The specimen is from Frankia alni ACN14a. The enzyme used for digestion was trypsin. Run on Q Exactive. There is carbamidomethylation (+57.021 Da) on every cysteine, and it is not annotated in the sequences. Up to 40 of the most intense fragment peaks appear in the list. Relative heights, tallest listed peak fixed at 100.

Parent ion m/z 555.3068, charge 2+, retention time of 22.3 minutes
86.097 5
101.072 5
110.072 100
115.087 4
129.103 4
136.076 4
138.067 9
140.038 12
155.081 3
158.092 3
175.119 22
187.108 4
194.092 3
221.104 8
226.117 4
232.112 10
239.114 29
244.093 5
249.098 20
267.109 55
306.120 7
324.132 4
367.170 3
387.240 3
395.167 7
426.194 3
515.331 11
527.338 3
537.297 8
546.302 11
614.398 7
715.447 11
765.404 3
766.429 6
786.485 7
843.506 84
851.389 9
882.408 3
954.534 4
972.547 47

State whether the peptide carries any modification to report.
No reportable modification.

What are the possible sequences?
HEGATVGLAVR [confident]

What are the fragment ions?
110.072 (Imm-H), 843.506 (y9), 267.109 (b2), 972.547 (y10), 239.114 (a2), 175.119 (y1), 249.098 (b2-H2O), 715.447 (y7), 515.331 (y5), 546.302 (p-H2O(2+)), 614.398 (y6), 786.485 (y8), 306.120 (b3-H2O), 395.167 (b4), 86.097 (Imm-L/I), 324.132 (b3), 954.534 (y10-H2O), 367.170 (a4), 158.092 (y1-NH3)

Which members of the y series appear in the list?
y1, y5, y6, y7, y8, y9 and y10.

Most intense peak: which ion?
The peak at m/z 110.072 is the ion Imm-H, which here means the immonium ion of histidine.

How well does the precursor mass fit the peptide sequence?
Using the theoretical m/z of 555.3067, one obtains an error of +0.1 ppm.